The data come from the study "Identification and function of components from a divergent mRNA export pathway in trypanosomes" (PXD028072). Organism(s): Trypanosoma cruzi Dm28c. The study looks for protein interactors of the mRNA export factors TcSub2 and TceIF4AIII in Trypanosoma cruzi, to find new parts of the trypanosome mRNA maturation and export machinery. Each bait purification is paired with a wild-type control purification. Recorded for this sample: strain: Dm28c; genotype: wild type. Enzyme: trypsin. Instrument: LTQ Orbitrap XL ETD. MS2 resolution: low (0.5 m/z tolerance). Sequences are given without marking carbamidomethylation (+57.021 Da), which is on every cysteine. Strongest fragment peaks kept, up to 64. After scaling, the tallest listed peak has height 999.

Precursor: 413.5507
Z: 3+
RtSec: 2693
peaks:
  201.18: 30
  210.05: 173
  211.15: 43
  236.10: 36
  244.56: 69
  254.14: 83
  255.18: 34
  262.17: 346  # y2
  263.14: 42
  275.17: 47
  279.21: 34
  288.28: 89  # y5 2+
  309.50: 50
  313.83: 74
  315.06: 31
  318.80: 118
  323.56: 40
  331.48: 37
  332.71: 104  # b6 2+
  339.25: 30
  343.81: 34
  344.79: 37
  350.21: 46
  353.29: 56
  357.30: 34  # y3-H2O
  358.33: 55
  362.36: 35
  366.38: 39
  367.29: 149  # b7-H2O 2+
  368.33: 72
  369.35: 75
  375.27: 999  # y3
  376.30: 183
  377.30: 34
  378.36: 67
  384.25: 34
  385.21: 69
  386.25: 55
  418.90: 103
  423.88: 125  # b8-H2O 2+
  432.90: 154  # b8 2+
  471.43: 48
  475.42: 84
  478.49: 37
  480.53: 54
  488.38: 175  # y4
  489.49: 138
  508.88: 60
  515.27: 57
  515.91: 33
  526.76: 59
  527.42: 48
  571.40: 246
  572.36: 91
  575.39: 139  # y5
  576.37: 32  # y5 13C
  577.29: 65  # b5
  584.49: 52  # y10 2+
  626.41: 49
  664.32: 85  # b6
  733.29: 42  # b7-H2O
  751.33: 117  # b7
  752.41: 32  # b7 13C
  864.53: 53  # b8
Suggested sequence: ADKDFSSLLSR
Match probability: 0.99
Runners-up: none found
PTMs: none
Error: +0.0 ppm
Bonds covered: 6 of 10
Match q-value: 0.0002
Protein: Hydroxymethylglutaryl-coenzyme A synthase N-terminal domain-containing protein (TCDM_09531, V5B9Q1)
Position in protein: 354-364
Neutral mass: 1237.630 Da
Order not shown by the fragments: D2-F5, S10-R11